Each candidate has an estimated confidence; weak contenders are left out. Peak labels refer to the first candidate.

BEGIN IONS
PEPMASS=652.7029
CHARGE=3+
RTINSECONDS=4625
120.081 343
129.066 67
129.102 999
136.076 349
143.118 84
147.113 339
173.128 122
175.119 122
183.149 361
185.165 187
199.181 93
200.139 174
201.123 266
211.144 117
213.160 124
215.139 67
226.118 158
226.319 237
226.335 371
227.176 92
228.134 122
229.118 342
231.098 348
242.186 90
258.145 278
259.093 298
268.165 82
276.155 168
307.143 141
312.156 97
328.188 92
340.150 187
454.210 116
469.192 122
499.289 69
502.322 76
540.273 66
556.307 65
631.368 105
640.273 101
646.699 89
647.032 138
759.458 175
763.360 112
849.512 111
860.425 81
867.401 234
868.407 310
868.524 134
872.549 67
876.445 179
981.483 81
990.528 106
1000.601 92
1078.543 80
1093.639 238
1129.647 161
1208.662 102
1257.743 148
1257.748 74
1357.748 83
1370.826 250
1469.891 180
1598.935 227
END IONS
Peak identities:
147.113 → y1 +K
276.155 → y2 +E
502.322 → y4 +LI
631.368 → y5 +E
759.458 → y6 +K
872.549 → y7 +I
1000.601 → y8 +Q
1129.647 → y9 +E
1257.743 → y10 +K
1370.826 → y11 +L
1469.891 → y12 +V
1598.935 → y13 +E
849.512 → y14++ +V
259.093 → b2 +EE
129.102 → y1-H2O
258.145 → y2-H2O
340.150 → b3-H2O
469.192 → b4-H2O
231.098 → a2
646.699 → parent-H2O+++
647.032 → parent-NH3+++
328.188 → int VEV
499.289 → int LKEQ
Proposed peptide: EEVEVLKEQIKELIEK
Match confidence: 99%
Formula: C87H150N20O30
Monoisotopic mass: 1955.0827 Da
Error: +2.1 ppm
Explained intensity: 43%
Bond coverage: 13 of 15
From protein: TSC22 domain family protein 1 (Tsc22d1, P62501)
Location: 978-993
Order not fixed by the main ion series: none

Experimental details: Organism(s): Rattus norvegicus. Visual cortex homogenized in 8 M urea, reduced, alkylated, trypsin digested, C18 cleanup; nanoLC on PepMap Neo C18 with Orbitrap Exploris 480, positive mode, DDA (90 min gradient) and DIA (60 min, variable 8 m/z windows). Sample conditions: strain: Brown Norway; material: visual cortex; treatment: orchiectomy. Digestion enzyme: trypsin. What were the spectra measured on? Orbitrap Exploris 480.